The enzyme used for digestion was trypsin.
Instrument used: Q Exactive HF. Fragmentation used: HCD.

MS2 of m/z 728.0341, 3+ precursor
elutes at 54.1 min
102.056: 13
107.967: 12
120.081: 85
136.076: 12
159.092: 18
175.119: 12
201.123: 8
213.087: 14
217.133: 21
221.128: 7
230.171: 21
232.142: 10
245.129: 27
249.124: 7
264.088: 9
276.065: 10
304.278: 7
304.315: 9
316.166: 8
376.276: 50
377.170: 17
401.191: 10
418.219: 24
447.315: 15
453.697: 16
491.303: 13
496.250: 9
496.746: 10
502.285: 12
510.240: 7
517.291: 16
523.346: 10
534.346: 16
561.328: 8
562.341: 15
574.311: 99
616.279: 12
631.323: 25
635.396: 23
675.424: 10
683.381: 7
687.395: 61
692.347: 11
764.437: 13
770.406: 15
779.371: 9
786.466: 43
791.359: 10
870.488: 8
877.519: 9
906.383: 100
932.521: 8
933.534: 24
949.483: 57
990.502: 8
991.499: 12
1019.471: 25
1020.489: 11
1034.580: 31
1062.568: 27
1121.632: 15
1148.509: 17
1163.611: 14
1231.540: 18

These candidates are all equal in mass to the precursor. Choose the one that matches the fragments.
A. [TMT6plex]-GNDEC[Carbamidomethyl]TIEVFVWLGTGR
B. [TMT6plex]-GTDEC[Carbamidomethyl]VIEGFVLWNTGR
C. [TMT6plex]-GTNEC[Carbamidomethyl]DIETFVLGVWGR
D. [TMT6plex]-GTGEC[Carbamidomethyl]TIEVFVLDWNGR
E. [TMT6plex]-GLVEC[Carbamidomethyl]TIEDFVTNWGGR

It is C, [TMT6plex]-GTNEC[Carbamidomethyl]DIETFVLGVWGR. Count the b and y ions that match: 7 for A, 2 for B, 16 for C, 3 for D and 2 for E.

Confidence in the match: confident, 99%
Fragment annotation: 906.38 b6; 574.31 y5; 120.08 imm F; 687.40 y6; 786.47 y7; 1034.58 y9; 1019.47 b7; 631.32 b4; 933.53 y8; 418.22 y3; 230.17 intact tag; 1231.54 b9-H2O; 159.09 imm W; 1148.51 b8; 517.29 y4; 1163.61 y10; 102.06 imm E; 502.29 b3; 175.12 y1; 276.07 int. C[Carbamidomethyl]D; 791.36 b5; 401.19 y3-NH3; 232.14 y2; 221.13 int. TF-CO; 249.12 int. TF